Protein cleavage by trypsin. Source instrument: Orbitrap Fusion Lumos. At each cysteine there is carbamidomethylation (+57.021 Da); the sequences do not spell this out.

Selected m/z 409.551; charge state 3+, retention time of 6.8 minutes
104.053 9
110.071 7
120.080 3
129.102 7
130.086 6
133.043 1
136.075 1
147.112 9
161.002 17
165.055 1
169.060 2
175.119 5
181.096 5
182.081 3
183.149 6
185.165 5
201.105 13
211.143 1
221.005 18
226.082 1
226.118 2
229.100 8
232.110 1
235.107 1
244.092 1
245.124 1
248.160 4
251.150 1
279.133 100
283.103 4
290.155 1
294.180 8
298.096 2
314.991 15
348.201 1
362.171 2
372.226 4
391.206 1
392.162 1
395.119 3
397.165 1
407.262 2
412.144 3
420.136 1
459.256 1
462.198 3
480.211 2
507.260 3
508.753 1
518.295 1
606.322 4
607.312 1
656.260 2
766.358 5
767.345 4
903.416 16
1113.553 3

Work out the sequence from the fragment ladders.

Charge 3+ and m/z 409.551 put the neutral mass of the precursor at 1225.631 Da.

For the y series, read from the C-terminus and start from water plus a proton (19.018):
y1 147.112: +128.094 = K
y2 248.160: +101.048 = T
y4 507.260: +259.100 = a gap consistent with C(+57.02) + V, or M + Q
y5 606.322: +99.062 = V
y6 766.358: +160.036 = C(+57.02)
y7 903.416: +137.058 = H
y9 1113.553: +210.137 = a gap consistent with L/I + P
Last y -> MH+ (whole peptide): 113.09 = L/I

Reading, N- to C-terminus: L{210.137}HCV{259.100}TK (unresolved stretches are given as masses). Any L could be I.

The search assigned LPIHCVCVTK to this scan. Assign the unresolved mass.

The gap of 210.137 is PI, calculated 210.137.
The gap of 259.100 is C(cam)V, calculated 259.099.
Calculated mass 1225.631 Da; observed 1225.631 Da.

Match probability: 0.99
Fragment matches: 110.071 = imm H | 129.102 = y1-18 | 130.086 = y1-17 | 133.043 = imm C(cam) | 147.112 = y1 | 183.149 = a2 | 211.143 = b2 | 248.160 = y2 | 507.260 = y4 | 508.753 = y8^2 | 606.322 = y5 | 766.358 = y6 | 903.416 = y7 | 1113.553 = y9